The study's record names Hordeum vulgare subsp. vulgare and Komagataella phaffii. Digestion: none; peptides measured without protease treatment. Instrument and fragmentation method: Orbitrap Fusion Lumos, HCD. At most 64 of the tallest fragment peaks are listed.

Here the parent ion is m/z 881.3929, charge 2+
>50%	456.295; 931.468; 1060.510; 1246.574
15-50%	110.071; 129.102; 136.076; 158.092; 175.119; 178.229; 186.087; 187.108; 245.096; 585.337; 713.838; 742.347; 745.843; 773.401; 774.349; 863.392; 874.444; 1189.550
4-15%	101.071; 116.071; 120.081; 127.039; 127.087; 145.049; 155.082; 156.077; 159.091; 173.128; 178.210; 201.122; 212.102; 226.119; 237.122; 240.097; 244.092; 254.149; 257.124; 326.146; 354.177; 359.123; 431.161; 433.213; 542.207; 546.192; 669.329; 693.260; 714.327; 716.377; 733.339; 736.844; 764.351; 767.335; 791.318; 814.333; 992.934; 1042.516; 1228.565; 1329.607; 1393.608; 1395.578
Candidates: {"DVGPM[Oxidation]GEEGTGMEPALR": "99%"}
Molecular formula: C71H116N20O28S2
Theoretical neutral mass: 1760.7709 Da
Error: +0.2 ppm
Cleavages seen: 13 of 16
Source protein: Predicted protein (LOC123439795, F2E9C4)
Species: Hordeum vulgare
Neutral mass: 1760.771 Da
Stretches of unproven order: D1-V2, P14-L16
Fragment matches: 127.087 GP-CO internal, 155.082 GP internal, 158.092 y1-NH3, 175.119 y1, 187.108 a2, 245.096 PM[Oxidation] internal, 254.149 VGP internal, 431.161 PM[Oxidation]GE internal, 456.295 y4, 585.337 y5, 713.838 y14-CH4SO++, 716.377 y6, 742.347 y15-CH4SO++, 745.843 y14++, 773.401 y7, 774.349 y15++, 874.444 y8, 931.468 y9, 1060.510 y10, 1189.550 y11, 1228.565 y12-H2O, 1246.574 y12, 1329.607 y13-CH4SO, 1393.608 y13